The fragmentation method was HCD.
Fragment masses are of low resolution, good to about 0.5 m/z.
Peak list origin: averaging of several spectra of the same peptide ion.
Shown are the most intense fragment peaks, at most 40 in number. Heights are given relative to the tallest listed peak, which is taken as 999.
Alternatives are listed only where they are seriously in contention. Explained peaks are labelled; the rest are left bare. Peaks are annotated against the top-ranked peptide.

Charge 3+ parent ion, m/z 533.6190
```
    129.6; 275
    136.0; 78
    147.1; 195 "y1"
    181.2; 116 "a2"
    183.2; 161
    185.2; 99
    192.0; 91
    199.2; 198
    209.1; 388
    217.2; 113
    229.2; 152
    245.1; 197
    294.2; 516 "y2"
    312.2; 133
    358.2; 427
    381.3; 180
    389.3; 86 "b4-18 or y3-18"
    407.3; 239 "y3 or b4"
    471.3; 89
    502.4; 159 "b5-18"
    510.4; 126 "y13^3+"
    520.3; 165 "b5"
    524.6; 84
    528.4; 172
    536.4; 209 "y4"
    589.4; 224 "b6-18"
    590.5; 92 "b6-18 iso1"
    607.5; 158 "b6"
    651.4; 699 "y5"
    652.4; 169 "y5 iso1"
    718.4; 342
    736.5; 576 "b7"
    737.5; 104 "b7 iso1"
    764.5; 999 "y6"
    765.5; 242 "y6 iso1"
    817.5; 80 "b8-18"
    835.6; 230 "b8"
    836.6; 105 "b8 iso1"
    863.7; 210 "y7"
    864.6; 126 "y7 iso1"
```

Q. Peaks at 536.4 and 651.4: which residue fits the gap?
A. The separation is 115.0, consistent with aspartate (D) at residue mass 115.0.

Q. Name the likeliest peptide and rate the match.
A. AHPTLSEVLDELFK (prob. 99%)

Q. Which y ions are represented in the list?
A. y1, y2, y4, y5, y6, y7 and y13.

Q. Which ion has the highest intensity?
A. The peak at m/z 764.5 belongs to y6, i.e. the last 6 residues (LDELFK), charge 1+.

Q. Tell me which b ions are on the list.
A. b5, b6, b7 and b8.